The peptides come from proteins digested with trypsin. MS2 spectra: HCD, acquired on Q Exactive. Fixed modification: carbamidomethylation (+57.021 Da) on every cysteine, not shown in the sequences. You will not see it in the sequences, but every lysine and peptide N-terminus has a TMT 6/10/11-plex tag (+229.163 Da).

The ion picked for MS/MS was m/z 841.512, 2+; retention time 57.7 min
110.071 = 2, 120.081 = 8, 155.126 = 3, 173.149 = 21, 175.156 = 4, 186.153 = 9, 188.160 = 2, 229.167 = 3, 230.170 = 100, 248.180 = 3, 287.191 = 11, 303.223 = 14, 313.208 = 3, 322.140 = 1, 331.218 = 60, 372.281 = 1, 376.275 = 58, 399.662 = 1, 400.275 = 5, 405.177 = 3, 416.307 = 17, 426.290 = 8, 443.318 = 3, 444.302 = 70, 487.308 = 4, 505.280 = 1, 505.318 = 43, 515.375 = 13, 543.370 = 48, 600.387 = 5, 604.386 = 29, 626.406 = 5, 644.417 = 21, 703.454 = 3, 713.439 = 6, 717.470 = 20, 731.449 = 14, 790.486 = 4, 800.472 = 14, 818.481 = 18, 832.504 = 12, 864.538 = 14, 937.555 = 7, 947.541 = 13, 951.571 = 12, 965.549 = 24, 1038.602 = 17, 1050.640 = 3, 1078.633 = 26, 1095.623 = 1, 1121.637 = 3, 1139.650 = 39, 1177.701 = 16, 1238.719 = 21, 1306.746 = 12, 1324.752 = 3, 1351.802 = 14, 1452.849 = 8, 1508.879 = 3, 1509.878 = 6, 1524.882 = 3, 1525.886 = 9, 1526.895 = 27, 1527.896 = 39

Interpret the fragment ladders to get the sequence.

At charge 2+, a precursor m/z of 841.512 gives a neutral mass of 1681.009 Da.

y series, C-terminal end first, starting from the mass of water plus a proton (19.018):
y1 376.275: +357.257 = K(+229.16)
y2 505.318: +129.043 = E
y3 604.386: +99.068 = V
y4 717.470: +113.084 = L/I
y5 864.538: +147.068 = F
y6 951.571: +87.033 = S
y7 1038.602: +87.031 = S
y8 1139.650: +101.048 = T
y9 1238.719: +99.069 = V
y10 1351.802: +113.083 = L/I
The gap from the last y ion to the whole peptide (MH+) is 330.21, which corresponds to T with the terminal +229.16

b fragments, read from the N-terminus, starting with one proton (1.007):
b1 331.218: +330.211 = T with the terminal +229.16
b2 444.302: +113.084 = L/I
b3 543.370: +99.068 = V
b4 644.417: +101.047 = T
b5 731.449: +87.032 = S
b6 818.481: +87.032 = S
b7 965.549: +147.068 = F
b8 1078.633: +113.084 = L/I
b9 1177.701: +99.068 = V
b10 1306.746: +129.045 = E
From the end of the b ladder to the whole peptide (MH+, less water): 357.26 = K(+229.16)

Match: TLVTSSFLVEK, calculated mass 1681.007 Da. These steps cannot tell L from I.

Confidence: 0.99
Peaks accounted for: 120.081: imm F, 230.170: whole tag, 303.223: a1+, 322.140: SSF internal, 331.218: b1+, 376.275: y1+, 416.307: a2+, 426.290: b2-H2O+, 444.302: b2+, 487.308: y2-H2O+, 505.318: y2+, 515.375: a3+, 543.370: b3+, 604.386: y3+, 626.406: b4-H2O+, 644.417: b4+, 703.454: a5+, 713.439: b5-H2O+, 717.470: y4+, 731.449: b5+, 790.486: a6+, 800.472: b6-H2O+, 818.481: b6+, 832.504: precursor-H2O++, 864.538: y5+, 937.555: a7+, 947.541: b7-H2O+, 951.571: y6+, 965.549: b7+, 1038.602: y7+, 1050.640: a8+, 1078.633: b8+, 1121.637: y8-H2O+, 1139.650: y8+, 1177.701: b9+, 1238.719: y9+, 1306.746: b10+, 1351.802: y10+